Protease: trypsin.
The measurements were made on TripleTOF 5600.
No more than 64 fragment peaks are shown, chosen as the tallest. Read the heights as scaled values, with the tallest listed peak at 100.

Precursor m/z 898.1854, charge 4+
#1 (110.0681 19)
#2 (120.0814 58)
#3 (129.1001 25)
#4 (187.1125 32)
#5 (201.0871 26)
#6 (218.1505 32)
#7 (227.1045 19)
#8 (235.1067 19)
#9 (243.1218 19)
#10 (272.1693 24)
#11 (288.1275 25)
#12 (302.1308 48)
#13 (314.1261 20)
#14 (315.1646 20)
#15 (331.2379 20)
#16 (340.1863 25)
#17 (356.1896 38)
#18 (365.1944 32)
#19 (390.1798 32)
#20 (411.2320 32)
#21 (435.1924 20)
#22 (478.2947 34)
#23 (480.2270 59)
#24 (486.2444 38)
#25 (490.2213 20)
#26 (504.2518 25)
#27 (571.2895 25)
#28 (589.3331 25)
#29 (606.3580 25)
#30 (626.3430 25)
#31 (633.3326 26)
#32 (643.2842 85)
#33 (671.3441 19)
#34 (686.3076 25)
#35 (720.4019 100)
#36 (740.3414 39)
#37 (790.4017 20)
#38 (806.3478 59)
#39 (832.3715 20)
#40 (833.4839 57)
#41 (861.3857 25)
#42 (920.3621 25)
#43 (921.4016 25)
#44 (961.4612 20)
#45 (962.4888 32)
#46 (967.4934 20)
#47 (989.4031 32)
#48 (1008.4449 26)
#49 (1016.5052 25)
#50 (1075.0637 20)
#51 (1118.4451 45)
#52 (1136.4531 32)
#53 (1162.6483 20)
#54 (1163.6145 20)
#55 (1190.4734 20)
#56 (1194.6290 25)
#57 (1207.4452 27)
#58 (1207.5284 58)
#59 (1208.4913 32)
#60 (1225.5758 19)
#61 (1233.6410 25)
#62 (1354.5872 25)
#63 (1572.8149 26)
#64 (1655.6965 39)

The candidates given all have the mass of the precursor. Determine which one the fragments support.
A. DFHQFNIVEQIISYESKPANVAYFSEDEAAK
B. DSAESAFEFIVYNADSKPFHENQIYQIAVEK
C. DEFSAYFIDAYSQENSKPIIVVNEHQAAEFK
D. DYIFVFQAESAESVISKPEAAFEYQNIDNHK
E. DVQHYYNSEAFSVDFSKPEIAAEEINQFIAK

E (DVQHYYNSEAFSVDFSKPEIAAEEINQFIAK). Count the b and y ions that match: 2 for A, 0 for B, 1 for C, 0 for D and 15 for E.

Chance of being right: 0.99
Peaks accounted for: imm. F = 120.0814, internal EA = 201.0871, y2 = 218.1505, internal PE = 227.1045, internal FS = 235.1067, a3 = 315.1646, y3 = 331.2379, internal PEI = 340.1863, internal INQ = 356.1896, internal VQH = 365.1944, internal NQF = 390.1798, y4 = 478.2947, b4 = 480.2270, y5-17 = 589.3331, y5 = 606.3580, b5 = 643.2842, y6 = 720.4019, b6 = 806.3478, y7 = 833.4839, b8-18 = 989.4031, y18-18^2+ = 1016.5052, y19^2+ = 1075.0637, b9-18 = 1118.4451, b9 = 1136.4531, b10-17 = 1190.4734, y11 = 1233.6410, b11 = 1354.5872, y14 = 1572.8149, b14 = 1655.6965